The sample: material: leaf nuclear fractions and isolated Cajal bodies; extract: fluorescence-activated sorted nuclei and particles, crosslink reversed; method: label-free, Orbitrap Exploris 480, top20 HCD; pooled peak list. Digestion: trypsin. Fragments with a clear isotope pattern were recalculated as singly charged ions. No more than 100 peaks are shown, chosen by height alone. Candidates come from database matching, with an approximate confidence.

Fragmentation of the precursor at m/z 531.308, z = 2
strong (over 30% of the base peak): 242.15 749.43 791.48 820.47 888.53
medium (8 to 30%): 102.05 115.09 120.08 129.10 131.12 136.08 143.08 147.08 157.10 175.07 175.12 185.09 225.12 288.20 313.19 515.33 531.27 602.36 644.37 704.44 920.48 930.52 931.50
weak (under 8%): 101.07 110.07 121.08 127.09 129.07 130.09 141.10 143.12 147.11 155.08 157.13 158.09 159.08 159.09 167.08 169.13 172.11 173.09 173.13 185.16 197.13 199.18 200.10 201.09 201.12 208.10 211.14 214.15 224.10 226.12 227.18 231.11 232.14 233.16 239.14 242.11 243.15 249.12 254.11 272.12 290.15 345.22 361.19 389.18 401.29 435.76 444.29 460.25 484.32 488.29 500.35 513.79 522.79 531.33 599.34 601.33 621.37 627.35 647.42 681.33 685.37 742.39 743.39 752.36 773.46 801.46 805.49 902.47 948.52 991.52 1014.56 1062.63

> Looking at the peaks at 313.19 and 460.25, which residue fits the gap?
The two peaks differ by 147.06; this matches phenylalanine (F), residue mass 147.07.

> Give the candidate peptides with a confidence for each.
* LQAFSAVLGR - 0.99

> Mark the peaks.
820.47 [y8]; 242.15 [b2]; 749.43 [y7]; 602.36 [y6]; 120.08 [imm(F)]; 175.12 [y1]; 515.33 [y5]; 930.52 [y9-H2O]; 313.19 [b3]; 931.50 [y9-NH3]; 225.12 [b2-NH3]; 444.29 [y4]; 948.52 [y9]; 345.22 [y3]; 101.07 [imm(Q)]; 232.14 [y2]; 243.15 [b2 isotope]; 522.79 [parent-NH3++]; 214.15 [a2]; 158.09 [y1-NH3]; 460.25 [b4]; 121.08 [imm(F) isotope]

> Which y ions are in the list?
y1, y2, y3, y4, y5, y6, y7, y8 and y9.

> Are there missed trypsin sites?
None were missed.

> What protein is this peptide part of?
DNA replication licensing factor MCM3 (LOC104246985, A0A1U7YDK8, Nicotiana sylvestris), residues 721 to 730 (other genes whose proteins hold it: 2).